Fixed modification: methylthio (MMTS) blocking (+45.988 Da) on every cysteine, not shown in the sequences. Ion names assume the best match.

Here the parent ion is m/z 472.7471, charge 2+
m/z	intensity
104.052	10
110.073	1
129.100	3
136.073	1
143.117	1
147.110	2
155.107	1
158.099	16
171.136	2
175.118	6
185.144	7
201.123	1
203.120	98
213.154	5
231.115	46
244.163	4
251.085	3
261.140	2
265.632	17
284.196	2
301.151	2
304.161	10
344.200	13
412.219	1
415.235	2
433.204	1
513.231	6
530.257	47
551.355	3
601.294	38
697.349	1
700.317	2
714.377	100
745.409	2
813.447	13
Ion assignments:
y1 +R	175.12
y2 +E	304.16
y3 +E	433.20
y4 +P	530.26
y4^2	265.63
y5 +A	601.29
y5^2	301.15
y6 +L	714.38
y7 +V	813.45
b2 +MV	231.12
b3 +L	344.20
b4 +A	415.24
y4-NH3	513.23
y6-NH3	697.35
a2	203.12
internal-VLA	284.20
imm M	104.05
Rank 1: MVLAPEER (firm)
Mods: none | Molecular formula: C40H69N11O13S | Calculated mass: 943.4797 Da | Mass error: -0.1 ppm | Share of listed intensity explained: 88% | Cleavages seen: 7 of 7 | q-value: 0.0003 | Organism: Heligmosomoides polygyrus | Precursor neutral mass: 943.480 Da | Residues the ladder does not order: none

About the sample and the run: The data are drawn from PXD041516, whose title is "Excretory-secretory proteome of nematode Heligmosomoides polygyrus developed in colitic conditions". The sample material stems from Heligmosomoides polygyrus bakeri. Experimental condition: material: excretory-secretory products; time: L4 stage (6 days post infection). Protease: trypsin. Recorded on LTQ Orbitrap Elite.